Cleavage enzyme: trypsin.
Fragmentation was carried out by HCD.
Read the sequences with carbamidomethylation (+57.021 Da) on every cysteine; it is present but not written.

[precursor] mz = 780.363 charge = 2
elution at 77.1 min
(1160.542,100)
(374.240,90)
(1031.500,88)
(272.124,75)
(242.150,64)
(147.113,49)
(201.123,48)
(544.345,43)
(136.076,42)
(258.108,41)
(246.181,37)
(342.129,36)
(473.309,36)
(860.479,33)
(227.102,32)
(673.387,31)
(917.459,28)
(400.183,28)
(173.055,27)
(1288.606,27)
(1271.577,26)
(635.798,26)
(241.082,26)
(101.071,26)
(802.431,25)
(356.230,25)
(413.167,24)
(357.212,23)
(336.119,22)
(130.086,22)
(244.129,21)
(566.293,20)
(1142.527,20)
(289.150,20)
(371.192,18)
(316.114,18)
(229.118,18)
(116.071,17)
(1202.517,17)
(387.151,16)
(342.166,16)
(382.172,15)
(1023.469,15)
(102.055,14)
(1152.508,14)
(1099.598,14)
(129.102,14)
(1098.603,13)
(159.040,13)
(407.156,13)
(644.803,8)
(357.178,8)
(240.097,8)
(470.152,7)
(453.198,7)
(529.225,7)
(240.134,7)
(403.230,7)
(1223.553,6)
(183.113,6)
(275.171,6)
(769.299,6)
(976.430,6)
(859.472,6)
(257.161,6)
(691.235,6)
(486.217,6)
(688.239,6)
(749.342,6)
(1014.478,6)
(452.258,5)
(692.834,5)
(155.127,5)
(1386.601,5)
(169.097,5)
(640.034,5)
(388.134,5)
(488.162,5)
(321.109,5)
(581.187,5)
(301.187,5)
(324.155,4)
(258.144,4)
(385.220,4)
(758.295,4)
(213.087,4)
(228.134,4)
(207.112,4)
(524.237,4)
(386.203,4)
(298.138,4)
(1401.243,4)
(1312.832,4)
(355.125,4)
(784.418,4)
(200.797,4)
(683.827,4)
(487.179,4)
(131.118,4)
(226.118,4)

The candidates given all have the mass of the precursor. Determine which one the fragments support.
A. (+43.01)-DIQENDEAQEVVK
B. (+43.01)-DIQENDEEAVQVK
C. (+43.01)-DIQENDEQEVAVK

B - (+43.01)-DIQENDEEAVQVK. Number of matched b and y ions: 14 for A, 17 for B and 14 for C.

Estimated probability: 99%
Labelled peaks:
147.113: y1
246.181: y2
374.240: y3
473.309: y4
544.345: y5
673.387: y6
802.431: y7
917.459: y8
1031.500: y9
1160.542: y10
1288.606: y11
644.803: y11++
159.040: b1
272.124: b2
400.183: b3
529.225: b4
758.295: b6
129.102: y1-H2O
130.086: y1-NH3
356.230: y3-H2O
357.212: y3-NH3
784.418: y7-H2O
1014.478: y9-NH3
1142.527: y10-H2O
1271.577: y11-NH3
635.798: y11-H2O++
692.834: y12-NH3++
382.172: b3-H2O
244.129: a2
228.134: int. VQ
240.097: int. QE-H2O
242.150: int. IQ
258.108: int. QE
371.192: int. IQE
487.179: int. QEND
488.162: int. ENDE
101.071: imm Q
102.055: imm E